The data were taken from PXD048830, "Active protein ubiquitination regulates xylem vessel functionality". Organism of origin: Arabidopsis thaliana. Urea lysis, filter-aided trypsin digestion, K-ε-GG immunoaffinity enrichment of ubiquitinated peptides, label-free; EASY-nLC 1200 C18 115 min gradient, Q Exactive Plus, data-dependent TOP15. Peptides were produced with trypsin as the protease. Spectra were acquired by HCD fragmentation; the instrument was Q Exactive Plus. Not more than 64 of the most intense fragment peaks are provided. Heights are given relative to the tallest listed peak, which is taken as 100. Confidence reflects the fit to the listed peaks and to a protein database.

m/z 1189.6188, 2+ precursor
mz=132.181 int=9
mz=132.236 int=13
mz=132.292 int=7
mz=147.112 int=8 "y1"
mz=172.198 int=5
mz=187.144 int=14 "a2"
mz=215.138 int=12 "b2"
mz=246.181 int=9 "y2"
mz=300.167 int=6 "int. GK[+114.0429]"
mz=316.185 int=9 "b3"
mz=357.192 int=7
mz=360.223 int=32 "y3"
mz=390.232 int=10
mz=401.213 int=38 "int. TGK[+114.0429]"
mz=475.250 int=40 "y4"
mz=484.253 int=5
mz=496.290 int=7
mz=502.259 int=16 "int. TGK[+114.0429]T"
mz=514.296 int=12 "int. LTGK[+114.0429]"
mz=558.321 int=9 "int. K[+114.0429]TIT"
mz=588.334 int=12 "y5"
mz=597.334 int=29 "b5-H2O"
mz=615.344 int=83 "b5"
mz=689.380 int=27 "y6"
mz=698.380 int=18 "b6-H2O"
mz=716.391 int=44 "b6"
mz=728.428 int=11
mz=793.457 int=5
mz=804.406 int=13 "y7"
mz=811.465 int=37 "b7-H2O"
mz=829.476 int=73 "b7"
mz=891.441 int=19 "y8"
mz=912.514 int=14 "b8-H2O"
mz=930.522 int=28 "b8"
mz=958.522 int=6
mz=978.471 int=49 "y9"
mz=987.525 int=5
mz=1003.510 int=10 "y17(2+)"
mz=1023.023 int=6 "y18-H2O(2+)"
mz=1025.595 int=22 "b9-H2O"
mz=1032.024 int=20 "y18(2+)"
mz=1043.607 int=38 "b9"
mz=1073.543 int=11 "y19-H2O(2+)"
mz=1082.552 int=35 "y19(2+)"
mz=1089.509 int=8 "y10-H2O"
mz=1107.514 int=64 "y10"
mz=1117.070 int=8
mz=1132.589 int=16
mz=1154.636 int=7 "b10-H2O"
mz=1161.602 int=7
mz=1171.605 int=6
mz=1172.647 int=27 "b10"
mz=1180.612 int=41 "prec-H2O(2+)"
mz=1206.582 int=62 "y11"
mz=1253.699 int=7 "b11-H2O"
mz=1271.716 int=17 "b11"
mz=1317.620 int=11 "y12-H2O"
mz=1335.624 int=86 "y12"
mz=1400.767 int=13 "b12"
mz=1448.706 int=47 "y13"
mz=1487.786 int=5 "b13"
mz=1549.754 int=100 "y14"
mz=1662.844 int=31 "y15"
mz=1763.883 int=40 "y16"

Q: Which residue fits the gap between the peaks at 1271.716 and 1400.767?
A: The gap comes to 129.051. The residue that fits is glutamate (E), residue mass 129.043.

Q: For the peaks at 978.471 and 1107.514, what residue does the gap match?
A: Observed 129.043, residue mass 129.043, matched to glutamate (E).

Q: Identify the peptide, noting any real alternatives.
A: TLTGK[+114.0429]TITLEVESSDTIDNVK
Estimated confidence: 99%